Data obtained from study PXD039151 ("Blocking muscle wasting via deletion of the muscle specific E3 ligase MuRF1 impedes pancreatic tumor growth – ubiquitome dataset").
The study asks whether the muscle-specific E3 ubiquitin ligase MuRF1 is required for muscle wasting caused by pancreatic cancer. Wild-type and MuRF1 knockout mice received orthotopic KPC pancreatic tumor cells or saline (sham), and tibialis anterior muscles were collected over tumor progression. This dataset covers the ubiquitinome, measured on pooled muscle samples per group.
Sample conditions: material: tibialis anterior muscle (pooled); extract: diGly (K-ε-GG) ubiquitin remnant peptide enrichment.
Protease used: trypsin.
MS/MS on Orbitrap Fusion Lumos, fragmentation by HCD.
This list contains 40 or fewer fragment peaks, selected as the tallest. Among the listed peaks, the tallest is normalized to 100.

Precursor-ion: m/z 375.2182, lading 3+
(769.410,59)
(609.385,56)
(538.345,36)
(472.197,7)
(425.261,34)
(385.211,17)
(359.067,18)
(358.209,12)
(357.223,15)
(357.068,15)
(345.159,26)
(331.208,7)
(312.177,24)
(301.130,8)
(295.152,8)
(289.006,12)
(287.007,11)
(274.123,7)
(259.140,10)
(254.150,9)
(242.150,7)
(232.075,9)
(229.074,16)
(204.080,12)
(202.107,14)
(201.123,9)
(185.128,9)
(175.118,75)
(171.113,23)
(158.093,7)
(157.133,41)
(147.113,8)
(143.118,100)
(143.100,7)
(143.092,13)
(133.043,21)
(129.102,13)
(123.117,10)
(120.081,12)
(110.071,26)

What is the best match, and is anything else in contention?
GLALC(cam)ALIHR (confidence 99%)

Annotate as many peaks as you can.
H immonium at 110.071, C(cam) immonium at 133.043, a_2 at 143.118, internal LA-CO at 157.133, y_1-NH3 at 158.093, b_2 at 171.113, y_1 at 175.118, internal LA at 185.128, internal C(cam)A-CO at 204.080, internal C(cam)A at 232.075, b_3 at 242.150, internal LC(cam) at 274.123, y_2-NH3 at 295.152, y_2 at 312.177, internal ALC(cam) at 345.159, y_6^2+ at 385.211, y_3 at 425.261, y_4 at 538.345, y_5 at 609.385, y_6 at 769.410

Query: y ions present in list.
y1, y2, y3, y4, y5 and y6.